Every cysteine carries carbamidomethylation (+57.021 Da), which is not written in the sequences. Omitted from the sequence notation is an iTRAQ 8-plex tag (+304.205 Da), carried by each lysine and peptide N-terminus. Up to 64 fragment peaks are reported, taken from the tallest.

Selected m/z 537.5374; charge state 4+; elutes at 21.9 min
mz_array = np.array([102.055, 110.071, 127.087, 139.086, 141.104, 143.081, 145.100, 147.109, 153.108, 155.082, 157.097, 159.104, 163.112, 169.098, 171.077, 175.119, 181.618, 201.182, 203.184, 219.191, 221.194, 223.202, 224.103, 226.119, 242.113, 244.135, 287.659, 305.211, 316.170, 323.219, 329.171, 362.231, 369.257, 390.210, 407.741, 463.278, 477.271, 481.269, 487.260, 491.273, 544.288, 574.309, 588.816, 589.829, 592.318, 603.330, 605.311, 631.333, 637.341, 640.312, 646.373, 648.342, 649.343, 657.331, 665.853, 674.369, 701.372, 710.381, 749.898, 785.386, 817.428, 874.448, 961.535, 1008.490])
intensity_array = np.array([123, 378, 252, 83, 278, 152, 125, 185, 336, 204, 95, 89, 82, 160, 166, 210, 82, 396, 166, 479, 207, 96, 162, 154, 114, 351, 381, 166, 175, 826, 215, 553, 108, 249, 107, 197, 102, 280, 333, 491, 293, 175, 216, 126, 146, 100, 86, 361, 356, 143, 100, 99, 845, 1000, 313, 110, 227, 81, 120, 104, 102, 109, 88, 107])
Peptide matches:
- GETGPAGPAGPIGPVGARGPAG: 0.85
PTMs: only the fixed ones
Chemical formula: C86[13C]7H151N28[15N]O29
Calculated monoisotopic mass: 2146.1438 Da
Error: -10.8 ppm
Share of listed intensity explained: 31%
Protein: Collagen type I alpha 1 chain (COL1A1, A0A452FHU9)
Neutral mass: 2146.120 Da
Cleavage: one end was not made by the enzyme
Assigned peaks:
| m/z | ion |
|---|---|
| 649.34 | b4 |
| 362.23 | b1 |
| 491.27 | b2 |
| 631.33 | b4-H2O |
| 637.34 | y15++ |
| 665.85 | y16++ |
| 701.37 | y17++ |
| 588.82 | y14++ |
| 463.28 | a2 |
| 574.31 | b3-H2O |
| 305.21 | cleaved tag |
| 592.32 | b3 |
| 102.06 | Imm-E |
| 749.90 | y18++ |
| 874.45 | b7 |
| 817.43 | b6 |

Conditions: Species sampled: Capra hircus. Sample details: strain: Anhui white goat; material: ovary; itraq mix: prepubertal and pubertal ovaries. The protease here was trypsin. Recorded on Q Exactive HF.